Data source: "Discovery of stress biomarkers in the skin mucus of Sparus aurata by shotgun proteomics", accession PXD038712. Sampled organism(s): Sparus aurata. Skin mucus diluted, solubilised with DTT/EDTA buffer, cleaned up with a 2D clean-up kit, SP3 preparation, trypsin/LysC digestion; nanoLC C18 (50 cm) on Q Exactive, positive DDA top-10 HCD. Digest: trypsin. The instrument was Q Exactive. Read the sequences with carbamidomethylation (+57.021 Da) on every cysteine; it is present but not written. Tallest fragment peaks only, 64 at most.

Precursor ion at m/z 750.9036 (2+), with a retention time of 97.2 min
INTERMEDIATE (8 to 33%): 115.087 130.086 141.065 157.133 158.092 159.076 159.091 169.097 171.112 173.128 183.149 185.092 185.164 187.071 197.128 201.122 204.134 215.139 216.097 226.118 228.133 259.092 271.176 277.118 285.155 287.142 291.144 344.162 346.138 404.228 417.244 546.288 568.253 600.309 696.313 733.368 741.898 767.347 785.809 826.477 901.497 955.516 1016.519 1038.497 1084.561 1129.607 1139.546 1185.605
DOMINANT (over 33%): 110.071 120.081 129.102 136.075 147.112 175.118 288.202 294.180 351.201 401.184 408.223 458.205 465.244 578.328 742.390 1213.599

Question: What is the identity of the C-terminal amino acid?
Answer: It is arginine (R).

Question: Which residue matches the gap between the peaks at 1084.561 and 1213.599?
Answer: The separation is 129.038, consistent with glutamate (E) at residue mass 129.043.

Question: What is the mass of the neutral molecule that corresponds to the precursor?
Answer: From (m/z − 1.00728) × 2 we get 1499.793 Da.

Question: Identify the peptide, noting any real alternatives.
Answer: NTRIDLLEEELR, probability 0.99

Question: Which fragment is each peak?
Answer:
- 175.118: y_1
- 288.202: y_2
- 742.390: p-NH3²⁺
- 1213.599: b_10
- 901.497: y_7
- 600.309: b_5
- 216.097: b_2
- 1016.519: y_8
- 1129.607: y_9
- 546.288: y_4
- 955.516: b_8
- 1084.561: b_9
- 741.898: p-H2O²⁺
- 417.244: y_3
- 826.477: b_7
- 1185.605: a_10
- 271.176: y_2-NH3
- 158.092: y_1-NH3

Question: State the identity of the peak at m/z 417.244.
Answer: Peak m/z 417.244 -> y_3: the last 3 residues (ELR), charge 1+.

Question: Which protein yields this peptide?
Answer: Desmoplakin b (LOC115591463, A0A671W225), residues 1126 to 1137.

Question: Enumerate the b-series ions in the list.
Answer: b2, b5, b7, b8, b9 and b10.